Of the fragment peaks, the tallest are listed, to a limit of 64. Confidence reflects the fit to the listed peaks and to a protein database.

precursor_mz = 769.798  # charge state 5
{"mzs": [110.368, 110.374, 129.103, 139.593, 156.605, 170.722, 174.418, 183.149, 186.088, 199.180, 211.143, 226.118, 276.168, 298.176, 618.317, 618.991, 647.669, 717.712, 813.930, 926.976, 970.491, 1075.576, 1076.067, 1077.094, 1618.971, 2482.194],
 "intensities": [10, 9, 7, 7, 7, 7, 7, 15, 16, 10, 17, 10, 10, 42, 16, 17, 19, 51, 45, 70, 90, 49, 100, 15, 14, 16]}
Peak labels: 183.15 int. PI-CO, 186.09 int. QG, 211.14 int. PI, 226.12 b2-NH3, 276.17 y2, 298.18 int. PIS, 618.32 y15^3, 813.93 y13^2, 926.98 y15^2, 970.49 y16^2, 1075.58 y18^2
Best candidate: NKENLQPQSSGVQGQVPISPEPLQRPEMLKEETR as its M+1 isotope (45%)
Measured neutral mass: 3843.954 Da (M+1 peak)

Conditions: The sample was prepared from Homo sapiens. The peptides result from digestion with trypsin. Fragmentation by HCD.